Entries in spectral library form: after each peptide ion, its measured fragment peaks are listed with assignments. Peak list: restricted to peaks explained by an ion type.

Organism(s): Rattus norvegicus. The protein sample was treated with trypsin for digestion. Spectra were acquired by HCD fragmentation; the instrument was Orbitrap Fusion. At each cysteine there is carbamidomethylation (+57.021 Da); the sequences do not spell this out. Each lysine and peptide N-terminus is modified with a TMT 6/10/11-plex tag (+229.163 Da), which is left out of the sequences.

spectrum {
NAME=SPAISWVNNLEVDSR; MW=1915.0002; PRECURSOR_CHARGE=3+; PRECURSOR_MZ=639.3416
Peak m/z|height %|annotation
158.092|8|y1-NH3
159.092|99|imm(W)
169.097|4|internal PA
175.119|14|y1
183.113|4|internal IS-H2O
201.123|3|internal IS
214.119|4|internal VN
228.134|4|internal NL
229.093|9|internal NN
230.170|26|whole tag
245.125|7|y2-NH3
246.124|8|internal SW-CO
256.108|4|internal SW-H2O
262.151|100|y2
274.119|9|internal SW
289.208|6|a1
317.203|29|b1
342.178|6|internal NNL
360.152|5|y3-NH3
369.214|3|internal PAIS
377.179|9|y3
457.298|17|a3
476.247|15|y4
485.293|67|b3
570.382|21|a4
587.279|5|y5-H2O
598.377|54|b4
605.290|24|y5
657.414|6|a5
667.399|52|b5-H2O
685.409|74|b5
718.374|14|y6
815.391|5|y7-NH3
832.416|13|y7
843.494|10|a6
853.477|8|b6-H2O
871.488|15|b6
929.433|15|y8-NH3
946.459|33|y8
970.558|3|b7
1028.501|6|y9-NH3
1045.527|11|y9
}
Reliability: very high, 99%

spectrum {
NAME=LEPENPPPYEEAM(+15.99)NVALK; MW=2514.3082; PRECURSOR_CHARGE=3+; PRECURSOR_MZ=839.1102
Peak m/z|height %|annotation
136.076|12|imm(Y)
227.103|8|internal EP
230.170|100|whole tag
233.129|8|internal PY-CO
261.124|5|internal PY
262.085|5|internal M(+15.99)N
315.259|9|a1
343.255|28|b1
376.276|60|y1
444.302|9|a2
455.229|6|internal PPPY
472.298|64|b2
487.219|15|internal PPYE
489.361|21|y2
560.398|54|y3
616.261|8|internal PPYEE
659.467|10|y4
670.399|9|a4
698.393|28|b4
713.316|6|internal PPPYEE
773.508|8|y5
784.442|18|a5
803.919|7|y12++
812.436|86|b5
856.546|7|y6-CH4SO
909.488|9|b6
}
Reliability: very high, 99%

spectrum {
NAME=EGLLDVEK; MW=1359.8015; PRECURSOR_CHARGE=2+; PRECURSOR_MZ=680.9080
Peak m/z|height %|annotation
229.118|2|internal LD
230.170|87|whole tag
331.218|21|a1
359.213|29|b1
376.276|42|y1
388.240|4|a2
399.224|3|internal GLLD
416.235|30|b2
487.308|4|y2-H2O
501.324|32|a3
505.319|26|y2
529.319|43|b3
604.387|53|y3
614.408|7|a4
642.403|22|b4
671.904|7|precursor-H2O++
702.387|3|y4-NH3
719.414|27|y4
757.430|100|b5
828.503|4|a6
832.498|21|y5
856.498|19|b6
945.581|5|y6
957.545|4|a7
985.540|18|b7
1002.603|22|y7
}
Reliability: very high, 99%

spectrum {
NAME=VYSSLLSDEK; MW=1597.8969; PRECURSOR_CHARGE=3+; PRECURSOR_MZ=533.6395
Peak m/z|height %|annotation
136.075|11|imm(Y)
157.061|6|internal SS-H2O
173.128|3|internal SL-CO
175.071|4|internal SS
201.123|3|internal SL
203.066|4|internal SD
230.170|72|whole tag
244.157|3|y2-H2O++
301.244|9|a1
329.239|23|b1
376.276|58|y1
464.307|3|a2
487.308|15|y2-H2O
492.302|20|b2
505.319|49|y2
551.339|3|a3
561.324|11|b3-H2O
579.335|29|b3
620.346|30|y3
638.372|18|a4
648.356|56|b4-H2O
666.366|100|b4
689.368|7|y4-H2O
707.378|58|y4
751.456|21|a5
761.440|17|b5-H2O
779.451|52|b5
802.451|3|y5-H2O
820.462|7|y5
892.534|4|b6
}
Reliability: very high, 99%

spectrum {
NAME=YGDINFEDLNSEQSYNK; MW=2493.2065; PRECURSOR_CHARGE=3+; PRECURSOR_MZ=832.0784
Peak m/z|height %|annotation
120.081|32|imm(F)
136.075|9|imm(Y)
189.087|3|internal SE-CO
199.071|7|internal SE-H2O
201.123|9|internal DI-CO
202.082|4|internal NS
217.082|4|internal SE
227.066|4|internal ED-H2O
228.134|4|internal IN
229.118|2|internal DI
230.170|64|whole tag
245.077|3|internal ED
249.123|4|internal FE-CO
277.118|4|internal FE
365.239|6|a1
376.276|28|y1
392.145|7|internal FED
393.234|8|b1
450.255|7|b2
473.292|7|y2-NH3
490.319|33|y2
565.282|100|b3
650.371|4|a4
653.382|21|y3
678.366|26|b4
740.414|25|y4
764.414|9|a5
792.409|66|b5
851.447|8|y5-NH3
868.473|7|y5
911.483|9|a6
939.478|10|b6
997.515|3|y6
1040.525|4|a7
1068.520|9|b7
1084.546|4|y7
1166.522|4|b8-NH3
1183.546|36|b8
1296.629|3|b9
}
Reliability: very high, 99%

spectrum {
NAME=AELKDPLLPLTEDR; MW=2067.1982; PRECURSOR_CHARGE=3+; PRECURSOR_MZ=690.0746
Peak m/z|height %|annotation
158.092|5|y1-NH3
175.119|33|y1
183.149|9|internal PL-CO
211.144|7|internal PL
230.170|34|whole tag
273.119|4|y2-NH3
273.213|3|a1
290.146|15|y2
294.181|3|internal PLT-H2O
301.207|7|b1
312.192|5|internal PLT
402.255|4|a2
430.250|13|b2
450.800|7|b4++
503.210|3|y4-NH3
508.313|100|b5++
515.340|3|a3
520.236|3|y4
543.334|5|b3
556.261|4|internal PLTED
556.841|8|b6++
586.376|3|internal LKD
613.382|27|b7++
669.924|17|b8++
713.347|5|y6-NH3
715.418|3|internal ELKD
730.372|21|y6
843.458|6|y7
1015.617|3|b5
1035.582|3|y9-H2O
1053.592|59|y9
}
Reliability: very high, 99%